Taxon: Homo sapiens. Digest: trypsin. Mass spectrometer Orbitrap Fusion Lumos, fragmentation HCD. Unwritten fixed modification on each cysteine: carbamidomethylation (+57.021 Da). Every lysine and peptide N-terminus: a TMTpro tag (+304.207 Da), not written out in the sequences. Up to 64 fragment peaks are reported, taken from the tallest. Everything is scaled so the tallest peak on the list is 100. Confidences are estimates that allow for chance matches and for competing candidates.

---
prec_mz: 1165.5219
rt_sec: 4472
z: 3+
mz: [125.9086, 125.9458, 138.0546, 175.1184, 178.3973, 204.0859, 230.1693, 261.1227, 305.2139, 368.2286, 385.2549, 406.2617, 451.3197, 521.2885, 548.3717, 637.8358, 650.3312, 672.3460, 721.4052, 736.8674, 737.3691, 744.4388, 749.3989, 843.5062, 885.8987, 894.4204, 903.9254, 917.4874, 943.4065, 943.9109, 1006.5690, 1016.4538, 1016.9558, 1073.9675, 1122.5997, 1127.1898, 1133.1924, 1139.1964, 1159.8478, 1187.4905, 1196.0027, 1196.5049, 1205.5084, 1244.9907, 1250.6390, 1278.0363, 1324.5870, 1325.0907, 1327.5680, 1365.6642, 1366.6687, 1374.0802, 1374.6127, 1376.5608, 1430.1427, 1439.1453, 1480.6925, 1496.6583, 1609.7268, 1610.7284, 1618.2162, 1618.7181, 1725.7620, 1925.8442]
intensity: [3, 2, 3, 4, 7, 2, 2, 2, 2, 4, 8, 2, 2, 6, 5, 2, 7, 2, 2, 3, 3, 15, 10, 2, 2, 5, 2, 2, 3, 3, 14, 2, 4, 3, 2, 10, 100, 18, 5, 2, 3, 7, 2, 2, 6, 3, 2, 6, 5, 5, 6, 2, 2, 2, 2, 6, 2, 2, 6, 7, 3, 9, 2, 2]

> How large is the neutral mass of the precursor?
Take the m/z, subtract 1.00728, multiply what remains by 3, and you get 3493.544 Da.

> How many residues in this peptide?
The peptide is 28 residues long.

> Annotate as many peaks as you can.
y1 +R 175.1184, y3 +PL 385.2549, y6 +PYV 744.4388, y7 +V 843.5062, y8 +Y 1006.5690, y10 +ED 1250.6390, y11 +D 1365.6642, y12 +D 1480.6925, y13 +E 1609.7268, b1 +T 406.2617, b2 +D 521.2885, b3 +E 650.3312, b4 +V 749.3989, b6 +PA 917.4874, b10++ 637.8358, b14++ 885.8987, b15++ +D 943.4065, b20++ 1244.9907, y3-NH3 368.2286, y24-H3PO4++ 1324.5870, b11-H3PO4++ 672.3460, b12-H3PO4++ 736.8674, b15-H3PO4++ 894.4204, b17-H3PO4++ 1016.4538, b18-H3PO4++ 1073.9675, b20-H3PO4++ 1196.0027, a4 721.4052, parent-NH3+++ 1159.8478, whole tag 305.2139, b12-H3PO4++ 13C 737.3691, b15++ 13C 943.9109, b17-H3PO4++ 13C 1016.9558, b20-H3PO4++ 13C 1196.5049, y11 13C 1366.6687, y13 13C 1610.7284

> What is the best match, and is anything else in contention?
TDEVPAGGSRS[Phospho]EAEDEDDEDYVPYVPLR, probable, 90%; alternatively TDEVPAGGS[Phospho]RSEAEDEDDEDYVPYVPLR, outside chance, 5%
The site of the modification is ambiguous.

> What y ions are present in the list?
y1, y3, y6, y7, y8, y10, y11, y12 and y13.

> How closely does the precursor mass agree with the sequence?
Compared with the calculated m/z (1165.5196), the error amounts to +1.9 ppm.

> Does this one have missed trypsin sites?
Uncut after R10; total 1.